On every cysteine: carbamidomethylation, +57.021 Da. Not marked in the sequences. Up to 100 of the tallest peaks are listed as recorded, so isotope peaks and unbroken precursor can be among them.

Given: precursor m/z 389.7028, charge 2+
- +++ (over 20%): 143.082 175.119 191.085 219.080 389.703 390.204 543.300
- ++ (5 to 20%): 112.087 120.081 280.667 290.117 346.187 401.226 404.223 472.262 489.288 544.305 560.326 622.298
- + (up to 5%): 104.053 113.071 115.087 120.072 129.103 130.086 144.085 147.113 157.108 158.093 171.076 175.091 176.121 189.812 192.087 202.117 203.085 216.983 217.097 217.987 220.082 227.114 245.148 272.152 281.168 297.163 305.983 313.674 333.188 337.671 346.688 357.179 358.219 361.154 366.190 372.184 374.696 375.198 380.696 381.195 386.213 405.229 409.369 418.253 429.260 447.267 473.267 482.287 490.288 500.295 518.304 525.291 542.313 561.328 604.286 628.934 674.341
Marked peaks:
- 104.053: M immonium
- 112.087: R-17 immonium
- 115.087: int(AA-28)
- 143.082: int(AA)
- 144.085: int(AA) M+1
- 157.108: y_1-18
- 158.093: y_1-17
- 175.091: int(MA-28)
- 175.119: y_1
- 176.121: y_1 M+1
- 191.085: a_2
- 192.087: a_2 M+1
- 203.085: int(MA)
- 219.080: b_2
- 220.082: b_2 M+1
- 245.148: y_4^2+
- 272.152: y_5-17^2+
- 280.667: y_5^2+
- 281.168: y_5^2+ M+1
- 290.117: b_3
- 337.671: y_6-17^2+
- 346.187: y_6^2+
- 346.688: y_6^2+ M+1
- 361.154: b_4
- 380.696: prec-18^2+
- 381.195: prec-18^2+ M+1
- 386.213: int(AASR)
- 389.703: prec^2+
- 390.204: prec^2+ M+1
- 401.226: y_3-17
- 418.253: y_3
- 472.262: y_4-17
- 473.267: y_4-17 M+1
- 489.288: y_4
- 490.288: y_4 M+1
- 542.313: y_5-18
- 543.300: y_5-17
- 544.305: y_5-17 M+1
- 560.326: y_5
- 561.328: y_5 M+1
- 604.286: b_6
- 674.341: y_6-17
Likeliest peptide: SMAASRR (98%)
Formula: C29H55N13O10S | Error: -0.7 ppm | Explained intensity: 87% | Bonds covered: 5 of 6 | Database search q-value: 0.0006 | Observed mass: 777.391 Da | Order not fixed by the main ion series: S5-R6

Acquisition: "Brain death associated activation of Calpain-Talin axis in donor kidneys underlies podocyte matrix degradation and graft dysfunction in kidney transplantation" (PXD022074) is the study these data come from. Source organism: Homo sapiens. Conditions of this sample: run type: fraction series; material: kidney cortex biopsy, pooled; fraction: gel slice 04. Proteolysis: trypsin. Instrument for these spectra: Q Exactive HF.